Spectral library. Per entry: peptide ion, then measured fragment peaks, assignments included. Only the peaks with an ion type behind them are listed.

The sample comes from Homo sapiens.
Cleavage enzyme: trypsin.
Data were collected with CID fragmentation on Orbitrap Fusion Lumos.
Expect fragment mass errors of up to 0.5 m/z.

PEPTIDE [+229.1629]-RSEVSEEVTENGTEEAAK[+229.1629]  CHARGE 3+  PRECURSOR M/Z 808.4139
- mass=688.8;height=100 [b(10) 2+]
- mass=889.3;height=99 [b(14) 2+]
- mass=745.8;height=99 [b(11) 2+]
- mass=518.4;height=76 [y(3)]
- mass=647.5;height=63 [y(4)]
- mass=776.4;height=59 [y(5)]
- mass=934.6;height=59 [y(7)]
- mass=447.3;height=55 [y(2)]
- mass=774.1;height=37 [b(12) 2+]
- mass=935.6;height=34 [y(7) M+1]
- mass=902.4;height=34 [y(15)-H2O 2+]
- mass=376.3;height=33 [y(1)]
- mass=689.4;height=30 [y(11) 2+]
- mass=648.4;height=29 [y(4) M+1]
- mass=777.5;height=28 [y(5) M+1]
- mass=523.8;height=26 [b(7) 2+]
- mass=459.5;height=25 [b(6) 2+]
- mass=624.1;height=24 [b(9) 2+]
- mass=615.1;height=24 [b(9)-H2O 2+]
- mass=1048.7;height=23 [y(8)]
- mass=519.4;height=22 [y(3) M+1]
- mass=448.3;height=20 [y(2) M+1]
- mass=1046.6;height=20 [b(7)]
Confidence in the match: high, 99%